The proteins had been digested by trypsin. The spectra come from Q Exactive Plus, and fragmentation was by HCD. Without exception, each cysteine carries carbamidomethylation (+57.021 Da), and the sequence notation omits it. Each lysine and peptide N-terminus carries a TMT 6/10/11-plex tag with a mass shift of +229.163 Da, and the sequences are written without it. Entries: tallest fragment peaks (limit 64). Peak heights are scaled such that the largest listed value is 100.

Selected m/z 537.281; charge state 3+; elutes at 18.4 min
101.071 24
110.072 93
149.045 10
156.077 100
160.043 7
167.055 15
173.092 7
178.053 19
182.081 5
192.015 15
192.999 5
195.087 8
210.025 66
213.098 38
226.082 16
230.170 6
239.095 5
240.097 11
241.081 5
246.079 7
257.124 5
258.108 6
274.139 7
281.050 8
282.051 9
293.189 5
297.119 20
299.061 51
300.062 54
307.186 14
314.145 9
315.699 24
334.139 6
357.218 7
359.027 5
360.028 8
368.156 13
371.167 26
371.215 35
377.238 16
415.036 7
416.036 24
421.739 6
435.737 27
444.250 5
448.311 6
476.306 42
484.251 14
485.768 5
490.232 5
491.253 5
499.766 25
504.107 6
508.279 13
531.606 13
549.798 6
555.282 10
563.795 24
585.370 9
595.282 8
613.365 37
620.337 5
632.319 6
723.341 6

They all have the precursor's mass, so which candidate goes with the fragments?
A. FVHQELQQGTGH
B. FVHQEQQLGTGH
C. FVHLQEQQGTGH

Answer: B (FVHQEQQLGTGH). Match counts for b and y ions: 11 for A, 14 for B and 9 for C.

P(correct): 99%
Ion assignments: 101.071 (immonium Q), 110.072 (immonium H), 156.077 (y1), 195.087 (y2-H2O), 213.098 (y2), 230.170 (tag ion), 240.097 (internal-QE-H2O), 257.124 (internal-QQ), 258.108 (internal-QE), 307.186 (b3++), 314.145 (y3), 371.167 (y4), 371.215 (b4++), 377.238 (b1), 435.737 (b5++), 448.311 (a2), 476.306 (b2), 484.251 (y5), 490.232 (y9-H2O++), 491.253 (b6-NH3++), 499.766 (b6++), 531.606 (precursor-NH3+++), 555.282 (b7-NH3++), 563.795 (b7++), 585.370 (a3), 595.282 (y6-NH3), 613.365 (b3), 620.337 (b8++), 723.341 (y7-NH3)